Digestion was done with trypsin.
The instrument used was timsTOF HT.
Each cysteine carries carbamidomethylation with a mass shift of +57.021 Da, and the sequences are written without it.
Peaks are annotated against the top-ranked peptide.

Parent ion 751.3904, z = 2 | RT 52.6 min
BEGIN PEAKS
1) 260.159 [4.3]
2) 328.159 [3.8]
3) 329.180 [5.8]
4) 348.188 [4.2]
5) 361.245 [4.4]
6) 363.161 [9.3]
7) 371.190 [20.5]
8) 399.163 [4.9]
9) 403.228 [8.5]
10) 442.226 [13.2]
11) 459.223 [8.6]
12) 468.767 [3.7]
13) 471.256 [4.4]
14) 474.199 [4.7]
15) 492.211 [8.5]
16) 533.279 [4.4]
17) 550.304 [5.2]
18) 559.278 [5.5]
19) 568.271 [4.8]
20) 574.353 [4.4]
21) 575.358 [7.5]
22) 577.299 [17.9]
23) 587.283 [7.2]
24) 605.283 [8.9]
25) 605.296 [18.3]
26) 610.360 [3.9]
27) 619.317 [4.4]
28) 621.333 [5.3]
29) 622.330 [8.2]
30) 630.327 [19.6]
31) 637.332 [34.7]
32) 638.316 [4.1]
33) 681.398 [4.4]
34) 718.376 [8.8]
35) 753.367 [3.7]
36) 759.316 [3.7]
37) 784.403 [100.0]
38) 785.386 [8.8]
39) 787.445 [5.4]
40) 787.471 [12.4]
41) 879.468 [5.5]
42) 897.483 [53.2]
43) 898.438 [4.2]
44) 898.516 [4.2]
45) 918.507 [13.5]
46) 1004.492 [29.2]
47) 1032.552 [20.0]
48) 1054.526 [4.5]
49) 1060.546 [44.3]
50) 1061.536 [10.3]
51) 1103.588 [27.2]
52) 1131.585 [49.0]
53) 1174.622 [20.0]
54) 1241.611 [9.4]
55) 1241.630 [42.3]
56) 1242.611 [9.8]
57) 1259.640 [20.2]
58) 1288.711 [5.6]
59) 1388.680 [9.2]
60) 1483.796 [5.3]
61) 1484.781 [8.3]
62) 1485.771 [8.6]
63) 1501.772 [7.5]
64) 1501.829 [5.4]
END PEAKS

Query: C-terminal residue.
Arginine, symbol R.

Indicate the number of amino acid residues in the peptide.
Residue count: 12.

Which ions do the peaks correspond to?
b3+ at 371.190, y3+ at 403.228, b4+ at 442.226, int(EQAY) at 492.211, y4-NH3+ at 533.279, y4+ at 550.304, a5+ at 577.299, b5-H2O+ at 587.283, b5+ at 605.296, y5-H2O+ at 619.317, y10++ at 630.327, y5+ at 637.332, b6+ at 718.376, y6+ at 784.403, y7-H2O+ at 879.468, y7+ at 897.483, y8+ at 1060.546, y9+ at 1131.585, y10-H2O+ at 1241.630, y10-NH3+ at 1242.611, y10+ at 1259.640, y11+ at 1388.680, precursor+ at 1501.772

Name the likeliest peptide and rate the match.
  IEQAYIFSFVER, 99%
Probably mixed in: SQIAANMNVNVTLK (2+, m/z 751.90): b3+ at 329.180, y3+ at 361.245, b5+ at 471.256, y5+ at 574.353, y7+ at 787.471, y8+ at 918.507, y9+ at 1032.552, y10+ at 1103.588, y11+ at 1174.622